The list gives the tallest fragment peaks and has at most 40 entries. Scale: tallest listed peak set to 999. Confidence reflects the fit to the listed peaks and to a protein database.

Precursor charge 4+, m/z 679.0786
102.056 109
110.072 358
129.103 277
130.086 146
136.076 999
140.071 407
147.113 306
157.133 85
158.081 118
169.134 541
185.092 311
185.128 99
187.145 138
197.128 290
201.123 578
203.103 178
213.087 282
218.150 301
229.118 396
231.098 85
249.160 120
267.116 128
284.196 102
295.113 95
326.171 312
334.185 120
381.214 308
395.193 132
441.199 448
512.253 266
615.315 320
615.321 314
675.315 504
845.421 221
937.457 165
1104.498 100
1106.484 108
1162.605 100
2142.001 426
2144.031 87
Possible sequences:
1. ETIDIPVHLHTHDTSGN(+0.98)GIYMYAK	80%
2. another sequence or form	20%
Neutral mass: 2712.285 Da
Fragment ions: 147.11: y1; 218.15: y2; 381.21: y3; 512.25: y4; 675.32: y5; 845.42: y7; 1104.50: y10; 2142.00: y19; 231.10: b2; 129.10: y1-18; 130.09: y1-17; 201.12: y2-17; 213.09: b2-18; 326.17: b3-18; 441.20: b4-18; 102.06: a1; 203.10: a2; 169.13: internal PV-28; 197.13: internal PV; 229.12: internal ID; 267.12: internal YM-28; 295.11: internal YM; 334.19: internal PVH; 110.07: H immonium; 136.08: Y immonium

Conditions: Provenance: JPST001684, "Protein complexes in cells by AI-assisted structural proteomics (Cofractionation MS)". Sample source (organism): Bacillus subtilis subsp. subtilis str. 168. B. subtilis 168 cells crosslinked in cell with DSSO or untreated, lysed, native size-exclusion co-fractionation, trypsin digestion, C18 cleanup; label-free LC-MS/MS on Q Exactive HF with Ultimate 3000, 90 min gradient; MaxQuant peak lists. The sample: strain: 168. Proteolysis was carried out with trypsin.